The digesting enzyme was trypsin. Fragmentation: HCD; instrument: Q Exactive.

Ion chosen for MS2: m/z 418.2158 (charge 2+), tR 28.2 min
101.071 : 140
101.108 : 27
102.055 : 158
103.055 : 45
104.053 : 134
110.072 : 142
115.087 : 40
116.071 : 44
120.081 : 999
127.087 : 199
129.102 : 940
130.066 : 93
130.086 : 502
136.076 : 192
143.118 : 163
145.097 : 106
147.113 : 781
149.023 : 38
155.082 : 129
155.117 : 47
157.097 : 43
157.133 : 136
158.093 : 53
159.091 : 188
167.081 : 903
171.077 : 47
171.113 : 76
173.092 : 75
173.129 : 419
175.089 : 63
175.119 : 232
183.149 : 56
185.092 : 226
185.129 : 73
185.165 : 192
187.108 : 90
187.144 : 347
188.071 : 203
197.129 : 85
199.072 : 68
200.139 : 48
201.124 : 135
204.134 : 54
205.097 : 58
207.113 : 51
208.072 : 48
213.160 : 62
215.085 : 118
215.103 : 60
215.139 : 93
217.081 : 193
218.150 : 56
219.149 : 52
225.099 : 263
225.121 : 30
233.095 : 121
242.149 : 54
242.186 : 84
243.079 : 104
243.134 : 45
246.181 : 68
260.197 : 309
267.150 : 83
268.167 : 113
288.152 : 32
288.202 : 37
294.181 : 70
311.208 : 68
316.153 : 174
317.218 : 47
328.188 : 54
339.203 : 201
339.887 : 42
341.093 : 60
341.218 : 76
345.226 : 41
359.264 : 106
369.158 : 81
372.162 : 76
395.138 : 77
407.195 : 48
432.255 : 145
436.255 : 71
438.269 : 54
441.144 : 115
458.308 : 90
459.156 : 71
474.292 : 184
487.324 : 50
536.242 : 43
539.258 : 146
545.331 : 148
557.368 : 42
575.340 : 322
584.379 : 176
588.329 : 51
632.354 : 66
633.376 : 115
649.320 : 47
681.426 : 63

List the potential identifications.
EMTDVLK [99%]

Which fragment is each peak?
| m/z | ion |
|---|---|
| 129.102 | y1-H2O |
| 147.113 | y1 |
| 130.086 | y1-NH3 |
| 575.340 | y5 |
| 260.197 | y2 |
| 474.292 | y4 |
| 102.055 | a1 |
| 104.053 | imm. M |
| 233.095 | a2 |
| 359.264 | y3 |
| 243.079 | b2-H2O |
| 242.186 | y2-H2O |
| 459.156 | b4-H2O |
| 101.108 | imm. K |

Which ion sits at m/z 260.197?
mz=260.197; ion=y2; description=the last 2 residues (LK), charge 1+

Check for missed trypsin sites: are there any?
None.

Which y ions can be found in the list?
y1, y2, y3, y4 and y5.

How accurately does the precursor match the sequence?
Calc. m/z 418.2151, error +1.6 ppm.